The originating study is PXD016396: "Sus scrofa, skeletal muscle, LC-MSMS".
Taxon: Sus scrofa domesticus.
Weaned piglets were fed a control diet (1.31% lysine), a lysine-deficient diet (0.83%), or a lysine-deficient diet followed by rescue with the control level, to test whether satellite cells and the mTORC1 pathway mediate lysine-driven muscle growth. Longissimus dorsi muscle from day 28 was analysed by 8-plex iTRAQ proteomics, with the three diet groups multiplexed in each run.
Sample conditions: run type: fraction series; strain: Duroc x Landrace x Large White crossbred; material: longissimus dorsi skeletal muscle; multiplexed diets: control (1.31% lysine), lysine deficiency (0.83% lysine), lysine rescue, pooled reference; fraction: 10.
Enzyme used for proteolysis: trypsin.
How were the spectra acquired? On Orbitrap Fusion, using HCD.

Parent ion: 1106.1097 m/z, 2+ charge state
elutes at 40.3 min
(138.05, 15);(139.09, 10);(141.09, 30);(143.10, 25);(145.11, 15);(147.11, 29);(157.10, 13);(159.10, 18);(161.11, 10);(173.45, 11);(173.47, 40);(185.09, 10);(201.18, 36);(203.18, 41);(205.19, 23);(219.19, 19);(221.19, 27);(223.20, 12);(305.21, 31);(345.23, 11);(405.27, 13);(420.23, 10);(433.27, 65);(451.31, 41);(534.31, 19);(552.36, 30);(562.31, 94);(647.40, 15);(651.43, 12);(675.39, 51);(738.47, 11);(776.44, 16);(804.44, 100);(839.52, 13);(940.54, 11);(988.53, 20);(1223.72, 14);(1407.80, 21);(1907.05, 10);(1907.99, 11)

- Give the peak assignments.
  int(PS-CO) 157.10 | int(PS) 185.09 | a1 405.27 | b1 433.27 | y1 451.31 | a2 534.31 | y2 552.36 | b2 562.31 | a3 647.40 | y3 651.43 | b3 675.39 | y4 738.47 | a4 776.44 | b4 804.44 | y5 839.52 | b6 988.53 | y9 1223.72 | y11 1407.80

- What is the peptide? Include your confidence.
  [iTRAQ8plex]-QEIEPSPSVTTSVTK[iTRAQ8plex]
Conf.: high, 99%

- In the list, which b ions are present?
  b1, b2, b3, b4 and b6.

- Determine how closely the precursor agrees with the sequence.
  Calculated m/z: 1106.1201; error: -9.4 ppm.

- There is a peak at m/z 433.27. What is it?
  m/z 433.27 is due to b1, that is, the first residue (Q), charge 1+.